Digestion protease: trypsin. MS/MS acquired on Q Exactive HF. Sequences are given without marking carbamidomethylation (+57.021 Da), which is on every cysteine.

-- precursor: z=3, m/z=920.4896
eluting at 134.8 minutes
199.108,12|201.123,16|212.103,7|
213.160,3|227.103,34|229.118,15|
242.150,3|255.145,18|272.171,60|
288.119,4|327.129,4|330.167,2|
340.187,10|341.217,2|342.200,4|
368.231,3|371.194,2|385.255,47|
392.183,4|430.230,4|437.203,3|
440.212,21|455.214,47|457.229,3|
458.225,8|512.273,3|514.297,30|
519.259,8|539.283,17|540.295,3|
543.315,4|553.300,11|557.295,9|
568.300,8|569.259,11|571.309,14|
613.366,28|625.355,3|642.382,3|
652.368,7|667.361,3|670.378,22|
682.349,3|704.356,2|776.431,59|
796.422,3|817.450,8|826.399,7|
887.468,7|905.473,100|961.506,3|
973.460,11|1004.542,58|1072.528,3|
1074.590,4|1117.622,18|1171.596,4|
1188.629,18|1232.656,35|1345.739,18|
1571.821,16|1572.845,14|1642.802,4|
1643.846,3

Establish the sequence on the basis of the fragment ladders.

At charge 3+, a precursor m/z of 920.4896 gives a neutral mass of 2758.447 Da.

The y ladder begins at 19.018 (water plus a proton) and is read from the C-terminus:
y2 272.171: +253.153 = a mass that would fit P + R
y3 385.255: +113.084 = L/I
y4 514.297: +129.042 = E
y5 613.366: +99.069 = V
y6 776.431: +163.065 = Y
y7 905.473: +129.042 = E
y8 1004.542: +99.069 = V
y9 1117.622: +113.080 = L/I
y10 1232.656: +115.034 = D
y11 1345.739: +113.083 = L/I
y13 1571.821: +226.082 = a mass that would fit E + P
What is left from the last y ion to MH+: 1187.63 = unidentified residues

b-ion ladder, read starting at the N-terminus, from a single proton (1.007):
b2 201.123: +200.116 = a mass that would fit L/I + S, or T + V
b3 330.167: +129.044 = E
b ion 458.225: +128.058 = a mass that would fit Q, or A + G
b ion 571.309: +113.084 = L/I
b ion 670.378: +99.069 = V
b ion 817.450: +147.072 = F
b ion 961.506: +144.056 = a mass that would fit G + S
b ion 1074.590: +113.084 = L/I
b ion 1188.629: +114.039 = N

The steps fix [200.116 Da]E[128.058 Da]LVF[144.056 Da]LN[226.082 Da]LDLVEYVEL[253.153 Da], where a mass stands for residues that they leave open. I and L are not distinguished.

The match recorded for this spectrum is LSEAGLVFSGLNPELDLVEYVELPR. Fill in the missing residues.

LS accounts for the 200.116 gap (calc. 200.116).
AG accounts for the 128.058 gap (calc. 128.059).
SG accounts for the 144.056 gap (calc. 144.053).
PE accounts for the 226.082 gap (calc. 226.095).
PR accounts for the 253.153 gap (calc. 253.154).
Total: 2758.443 Da calculated, 2758.447 Da from the precursor.

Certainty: 0.99
Fragment matches: 199.108 (internal PE-CO), 201.123 (b2), 212.103 (internal NP), 213.160 (internal LV), 227.103 (internal PE), 229.118 (internal LD), 242.150 (internal AGL), 255.145 (y2-NH3), 272.171 (y2), 288.119 (internal SEA), 330.167 (b3), 340.187 (internal PEL), 341.217 (internal AGLV), 342.200 (internal LDL), 368.231 (y3-NH3), 371.194 (internal EAGL), 385.255 (y3), 392.183 (internal VEY), 430.230 (a5), 440.212 (b5-H2O), 455.214 (internal PELD), 457.229 (internal DLVE), 458.225 (b5), 514.297 (y4), 543.315 (a6), 553.300 (b6-H2O), 568.300 (internal PELDL), 571.309 (b6), 613.366 (y5), 642.382 (a7), 652.368 (b7-H2O), 670.378 (b7), 776.431 (y6), 817.450 (b8), 887.468 (y7-H2O), 905.473 (y7), 961.506 (b10), 1004.542 (y8), 1074.590 (b11), 1117.622 (y9), 1171.596 (b12-NH3), 1188.629 (b12), 1232.656 (y10), 1345.739 (y11), 1571.821 (y13)